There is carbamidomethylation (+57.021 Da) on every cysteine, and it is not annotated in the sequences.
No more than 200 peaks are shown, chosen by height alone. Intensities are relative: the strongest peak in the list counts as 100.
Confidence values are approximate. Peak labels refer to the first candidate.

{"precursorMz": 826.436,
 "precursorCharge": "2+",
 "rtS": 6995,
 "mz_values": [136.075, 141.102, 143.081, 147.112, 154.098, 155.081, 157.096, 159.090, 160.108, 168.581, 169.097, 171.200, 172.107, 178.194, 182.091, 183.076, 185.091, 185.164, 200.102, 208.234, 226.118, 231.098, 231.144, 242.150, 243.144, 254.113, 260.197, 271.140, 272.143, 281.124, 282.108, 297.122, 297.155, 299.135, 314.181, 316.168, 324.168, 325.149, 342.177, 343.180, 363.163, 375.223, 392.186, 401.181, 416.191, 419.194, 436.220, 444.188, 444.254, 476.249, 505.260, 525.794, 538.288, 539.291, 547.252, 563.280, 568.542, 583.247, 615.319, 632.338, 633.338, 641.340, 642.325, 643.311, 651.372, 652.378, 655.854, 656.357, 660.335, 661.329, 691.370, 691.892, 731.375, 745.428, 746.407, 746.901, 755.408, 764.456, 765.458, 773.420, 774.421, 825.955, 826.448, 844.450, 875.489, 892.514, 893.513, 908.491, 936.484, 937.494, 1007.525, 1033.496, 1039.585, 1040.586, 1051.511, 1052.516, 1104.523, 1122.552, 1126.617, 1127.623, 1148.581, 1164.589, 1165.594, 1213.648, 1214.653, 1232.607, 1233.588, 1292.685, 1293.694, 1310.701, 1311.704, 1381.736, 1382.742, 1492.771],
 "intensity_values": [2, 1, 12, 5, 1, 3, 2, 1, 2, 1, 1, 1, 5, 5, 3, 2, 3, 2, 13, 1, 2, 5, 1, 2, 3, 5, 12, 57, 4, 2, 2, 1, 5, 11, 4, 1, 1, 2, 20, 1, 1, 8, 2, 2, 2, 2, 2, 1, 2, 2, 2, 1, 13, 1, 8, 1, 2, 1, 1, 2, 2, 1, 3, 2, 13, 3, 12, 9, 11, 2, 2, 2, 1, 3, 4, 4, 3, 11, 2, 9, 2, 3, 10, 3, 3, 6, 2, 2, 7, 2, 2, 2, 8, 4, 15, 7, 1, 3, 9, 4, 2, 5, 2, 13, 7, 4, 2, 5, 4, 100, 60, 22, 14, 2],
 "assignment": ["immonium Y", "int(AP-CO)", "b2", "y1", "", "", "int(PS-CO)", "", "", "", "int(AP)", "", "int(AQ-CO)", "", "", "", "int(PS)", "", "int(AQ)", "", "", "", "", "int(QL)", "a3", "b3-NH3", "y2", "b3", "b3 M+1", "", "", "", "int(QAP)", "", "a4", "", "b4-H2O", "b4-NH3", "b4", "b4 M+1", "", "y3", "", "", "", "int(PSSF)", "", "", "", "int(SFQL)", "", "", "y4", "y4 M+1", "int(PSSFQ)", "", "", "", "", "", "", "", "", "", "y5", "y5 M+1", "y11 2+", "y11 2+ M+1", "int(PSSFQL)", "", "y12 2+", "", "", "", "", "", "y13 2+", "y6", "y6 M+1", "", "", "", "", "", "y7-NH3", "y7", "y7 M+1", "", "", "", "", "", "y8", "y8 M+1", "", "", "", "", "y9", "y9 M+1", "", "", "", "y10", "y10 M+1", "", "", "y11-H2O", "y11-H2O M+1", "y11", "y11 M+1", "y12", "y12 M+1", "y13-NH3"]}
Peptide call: AAQAPSSFQLLYDLK, very strong, 99%
Modified residues: none
Source protein: C-1-tetrahydrofolate synthase, cytoplasmic (MTHFD1, P11586)
Protein's organism: Homo sapiens
Precursor neutral mass: 1650.857 Da
Residues the ladder does not order: none

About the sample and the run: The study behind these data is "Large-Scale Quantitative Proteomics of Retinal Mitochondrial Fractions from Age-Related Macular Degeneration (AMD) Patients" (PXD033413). The biological source of the sample is Homo sapiens. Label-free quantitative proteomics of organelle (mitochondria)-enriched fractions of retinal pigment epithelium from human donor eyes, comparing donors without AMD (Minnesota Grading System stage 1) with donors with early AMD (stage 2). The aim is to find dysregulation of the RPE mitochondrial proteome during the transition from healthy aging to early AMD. Recorded for this sample: material: retinal pigment epithelium, organelle-enriched fraction; clinical group: early AMD (Minnesota Grading System stage 2). The proteins were cleaved with trypsin. The instrument used was Orbitrap Fusion Lumos.